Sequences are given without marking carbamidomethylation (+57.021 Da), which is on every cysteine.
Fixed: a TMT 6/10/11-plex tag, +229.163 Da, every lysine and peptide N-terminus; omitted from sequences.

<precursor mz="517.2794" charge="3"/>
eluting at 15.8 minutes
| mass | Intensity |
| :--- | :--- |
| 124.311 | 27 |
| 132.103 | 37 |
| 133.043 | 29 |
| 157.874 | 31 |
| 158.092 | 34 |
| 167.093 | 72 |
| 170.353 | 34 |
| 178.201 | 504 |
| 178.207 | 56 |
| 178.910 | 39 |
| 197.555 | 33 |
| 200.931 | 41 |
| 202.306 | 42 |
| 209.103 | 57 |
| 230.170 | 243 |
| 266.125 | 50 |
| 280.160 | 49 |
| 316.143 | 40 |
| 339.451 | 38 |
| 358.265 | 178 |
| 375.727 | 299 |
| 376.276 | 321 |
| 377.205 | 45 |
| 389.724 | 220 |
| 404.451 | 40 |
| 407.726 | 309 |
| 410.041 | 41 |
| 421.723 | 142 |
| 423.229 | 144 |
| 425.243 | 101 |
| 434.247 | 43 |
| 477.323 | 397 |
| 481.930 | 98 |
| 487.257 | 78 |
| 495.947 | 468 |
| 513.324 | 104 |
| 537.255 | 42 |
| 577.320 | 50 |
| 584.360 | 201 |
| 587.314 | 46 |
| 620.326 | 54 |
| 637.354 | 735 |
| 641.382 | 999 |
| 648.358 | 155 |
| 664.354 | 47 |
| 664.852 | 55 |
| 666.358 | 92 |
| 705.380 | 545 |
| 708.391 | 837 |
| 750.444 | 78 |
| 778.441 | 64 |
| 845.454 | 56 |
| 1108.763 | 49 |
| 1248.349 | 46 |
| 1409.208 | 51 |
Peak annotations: 376.276 = y1, 477.323 = y2, 637.354 = y3, 708.391 = y4, 845.454 = y5, 423.229 = y5++, 487.257 = y7++, 587.314 = y9++, 377.205 = b1, 577.320 = b3, 648.358 = b4, 705.380 = b5, 421.723 = b6++, 537.255 = b8++, 358.265 = y1-H2O, 620.326 = y3-NH3, 513.324 = b3-CH4SO, 584.360 = b4-CH4SO, 641.382 = b5-CH4SO, 778.441 = b6-CH4SO, 495.947 = prec-CH4SO+++, 209.103 = int HA, 266.125 = int AGH, 133.043 = immonium C(cam), 230.170 = intact tag
Possible peptides:
* M[+15.9949]VTAGHACTK [near certain]
Mods: oxidation on M1
Formula: C59[13C]8H114N16[15N]2O19S2
Precursor mass error: +0.4 ppm
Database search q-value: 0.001
From protein: Fructose-bisphosphate aldolase B (Aldob, Q91Y97)
Location: 233-242
Species: Mus musculus
Neutral mass: 1548.816 Da
Cleavage: one end was not made by the enzyme
Order not shown by the fragments: V2-T3

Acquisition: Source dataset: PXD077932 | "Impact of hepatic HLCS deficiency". The sample was sourced from Mus musculus. Experimental condition: run type: fraction series; material: liver; genotype: Hlcs floxed; time: 24 h fasted; tmt mix: eGFP-injected control and iCre-injected Hlcs liver knockout; fraction: 2. For digestion, trypsin was used. Acquisition: HCD on Orbitrap Fusion Lumos.